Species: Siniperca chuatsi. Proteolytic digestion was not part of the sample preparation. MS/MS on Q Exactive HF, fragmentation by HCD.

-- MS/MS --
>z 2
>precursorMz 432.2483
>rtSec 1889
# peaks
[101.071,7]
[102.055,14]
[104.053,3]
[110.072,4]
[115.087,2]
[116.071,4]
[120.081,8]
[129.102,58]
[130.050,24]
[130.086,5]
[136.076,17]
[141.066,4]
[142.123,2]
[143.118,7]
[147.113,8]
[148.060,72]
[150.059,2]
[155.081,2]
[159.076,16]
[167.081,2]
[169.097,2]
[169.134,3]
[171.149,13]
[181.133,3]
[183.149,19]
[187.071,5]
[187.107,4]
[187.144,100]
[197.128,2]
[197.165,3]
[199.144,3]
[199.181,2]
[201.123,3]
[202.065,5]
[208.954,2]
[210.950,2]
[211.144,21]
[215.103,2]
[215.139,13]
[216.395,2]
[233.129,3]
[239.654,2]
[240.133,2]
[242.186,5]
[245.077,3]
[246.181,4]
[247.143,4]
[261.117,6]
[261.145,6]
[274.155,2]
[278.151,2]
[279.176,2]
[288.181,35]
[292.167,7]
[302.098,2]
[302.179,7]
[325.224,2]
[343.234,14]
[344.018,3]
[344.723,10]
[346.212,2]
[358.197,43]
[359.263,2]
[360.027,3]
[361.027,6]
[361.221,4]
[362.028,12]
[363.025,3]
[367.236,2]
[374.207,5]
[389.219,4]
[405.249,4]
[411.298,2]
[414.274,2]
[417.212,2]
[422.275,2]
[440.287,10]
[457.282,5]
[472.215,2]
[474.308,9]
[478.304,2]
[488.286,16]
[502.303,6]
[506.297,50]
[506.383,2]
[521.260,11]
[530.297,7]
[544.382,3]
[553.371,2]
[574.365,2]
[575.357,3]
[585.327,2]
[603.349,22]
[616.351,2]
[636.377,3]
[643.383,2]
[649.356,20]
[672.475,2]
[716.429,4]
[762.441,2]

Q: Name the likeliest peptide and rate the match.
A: TLKYPIE - highly likely

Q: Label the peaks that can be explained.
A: {"187.144": "a2", "148.060": "y1", "506.297": "b4", "358.197": "y3", "130.050": "y1-H2O", "603.349": "b5", "211.144": "internal PI", "649.356": "y5", "183.149": "internal PI-CO", "136.076": "imm. Y", "488.286": "b4-H2O", "102.055": "imm. E", "343.234": "b3", "215.139": "b2", "521.260": "y4", "302.179": "b5²⁺", "292.167": "internal KY", "502.303": "internal LKYP", "261.145": "y2", "374.207": "internal YPI", "242.186": "internal LK", "389.219": "internal KYP", "405.249": "internal LKY", "716.429": "b6", "575.357": "a5", "762.441": "y6", "325.224": "b3-H2O", "197.128": "b2-H2O", "478.304": "a4"}

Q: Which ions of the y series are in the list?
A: y1, y2, y3, y4, y5 and y6.

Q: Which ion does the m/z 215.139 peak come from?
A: Assignment for m/z 215.139: b2, i.e. the first 2 residues (TL), charge 1+.

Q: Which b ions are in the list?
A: b2, b3, b4, b5 and b6.